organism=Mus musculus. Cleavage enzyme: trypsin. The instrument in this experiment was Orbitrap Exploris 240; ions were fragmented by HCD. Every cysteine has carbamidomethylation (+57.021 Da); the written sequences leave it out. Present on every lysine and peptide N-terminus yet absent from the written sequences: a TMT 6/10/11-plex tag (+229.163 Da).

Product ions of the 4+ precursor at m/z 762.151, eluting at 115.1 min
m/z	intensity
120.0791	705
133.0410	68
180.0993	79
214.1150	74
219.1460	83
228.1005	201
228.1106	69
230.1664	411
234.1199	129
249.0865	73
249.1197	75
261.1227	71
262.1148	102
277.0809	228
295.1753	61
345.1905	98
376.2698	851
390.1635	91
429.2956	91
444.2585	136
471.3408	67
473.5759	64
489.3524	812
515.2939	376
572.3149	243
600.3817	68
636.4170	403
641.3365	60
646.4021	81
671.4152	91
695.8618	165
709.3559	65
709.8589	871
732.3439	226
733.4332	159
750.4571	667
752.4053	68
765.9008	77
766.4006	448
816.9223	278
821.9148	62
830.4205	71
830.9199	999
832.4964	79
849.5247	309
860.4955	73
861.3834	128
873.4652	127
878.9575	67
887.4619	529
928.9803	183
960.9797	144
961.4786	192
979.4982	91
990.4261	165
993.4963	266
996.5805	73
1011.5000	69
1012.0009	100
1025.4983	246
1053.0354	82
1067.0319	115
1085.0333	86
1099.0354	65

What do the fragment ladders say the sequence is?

The precursor sits at m/z 762.151 with charge 4+, so the neutral mass is 3044.575 Da.

The y-ion series, read from the C-terminus, with a start of 19.018 (water plus a proton):
y1 376.2698: +357.2520 = K(+229.16)
y2 489.3524: +113.0826 = L/I
y3 636.4170: +147.0646 = F
y4 750.4571: +114.0401 = N
y5 849.5247: +99.0676 = V
From the end of the y ladder to the whole peptide (MH+): 2196.06 = an open gap

b-ion ladder, read starting at the N-terminus, from a single proton (1.007):
b1 345.1905: +344.1832 = D with the terminal +229.16
b2 444.2585: +99.0680 = V
b3 515.2939: +71.0354 = A
b4 572.3149: +57.0210 = G
b5 732.3439: +160.0290 = C(+57.02)
b6 861.3834: +129.0395 = E
b7 990.4261: +129.0427 = E

Given the precursor mass, the b ion at 990.4261 and the y ion at 849.5247 break bonds that are 1206.64 apart: an open gap

The steps fix DVAGCEE[gap 1206.64]VNFLK, where a mass stands for residues that they leave open. L is written for L/I.

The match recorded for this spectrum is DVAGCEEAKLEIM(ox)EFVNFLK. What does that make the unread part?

1206.64: AK(tmt)LEIM(ox)EF, 1206.652 by calculation
Whole peptide: calculated 3044.617 Da, measured 3044.575.

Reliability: high, 99%
Peak assignments: 376.2698 y1 | 489.3524 y2 | 636.4170 y3 | 750.4571 y4 | 849.5247 y5 | 345.1905 b1 | 444.2585 b2 | 515.2939 b3 | 572.3149 b4 | 732.3439 b5 | 861.3834 b6 | 990.4261 b7 | 709.8589 b9^2 | 766.4006 b10^2 | 830.9199 b11^2 | 887.4619 b12^2 | 960.9797 b13^2 | 1025.4983 b14^2 | 1099.0354 b15^2 | 471.3408 y2-H2O | 733.4332 y4-NH3 | 832.4964 y5-NH3 | 821.9148 b11-H2O^2 | 214.1150 internal VN | 234.1199 internal NF-CO | 249.0865 internal M(ox)E-CO | 261.1227 internal IM(ox) | 262.1148 internal NF | 277.0809 internal M(ox)E | 390.1635 internal EIM(ox) | 429.2956 internal AK | 600.3817 internal KLE | 671.4152 internal EAKL | 120.0791 imm(F) | 133.0410 imm(C(cam)) | 230.1664 tag ion | 961.4786 b13^2 iso1